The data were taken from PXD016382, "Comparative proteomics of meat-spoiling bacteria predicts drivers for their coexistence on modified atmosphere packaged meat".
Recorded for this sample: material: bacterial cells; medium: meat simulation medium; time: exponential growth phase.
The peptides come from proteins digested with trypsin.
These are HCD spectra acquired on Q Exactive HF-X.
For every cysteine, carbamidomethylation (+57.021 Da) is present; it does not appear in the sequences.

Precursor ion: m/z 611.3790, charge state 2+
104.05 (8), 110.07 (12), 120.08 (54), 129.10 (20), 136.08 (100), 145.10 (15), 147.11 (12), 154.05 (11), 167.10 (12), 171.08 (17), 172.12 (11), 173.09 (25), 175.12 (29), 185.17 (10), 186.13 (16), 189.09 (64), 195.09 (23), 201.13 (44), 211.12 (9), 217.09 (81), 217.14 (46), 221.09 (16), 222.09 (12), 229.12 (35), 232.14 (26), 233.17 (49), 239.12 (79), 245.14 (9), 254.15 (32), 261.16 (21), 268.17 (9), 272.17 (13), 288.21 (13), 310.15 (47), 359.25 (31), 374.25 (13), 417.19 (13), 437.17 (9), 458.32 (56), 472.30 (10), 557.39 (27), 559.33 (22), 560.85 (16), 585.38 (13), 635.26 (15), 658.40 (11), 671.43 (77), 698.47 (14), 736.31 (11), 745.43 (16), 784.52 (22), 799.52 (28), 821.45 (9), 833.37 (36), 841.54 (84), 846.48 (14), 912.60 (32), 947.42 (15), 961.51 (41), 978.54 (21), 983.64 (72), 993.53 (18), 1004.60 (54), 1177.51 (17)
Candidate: THALTLLSIPR 0.99
Modified residues: none
Formula: C55H96N16O15
Monoisotopic mass: 1220.7241 Da
Share of listed intensity explained: 20%
Bonds covered: 8 of 10
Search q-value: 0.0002
Precursor neutral mass: 1220.743 Da
Marked peaks:
175.12,y1
472.30,y4
585.38,y5
698.47,y6
799.52,y7
912.60,y8
983.64,y9
560.85,y10^2+
239.12,b2
310.15,b3
211.12,a2
110.07,imm. H
Likely also present: SEYGLNVVAIR/2 at m/z 610.84, with b2 217.09, y2 288.21, y3 359.25, b4 437.17, y4 458.32, y5 557.39, y6 671.43, y7 784.52, y8 841.54, y9 1004.60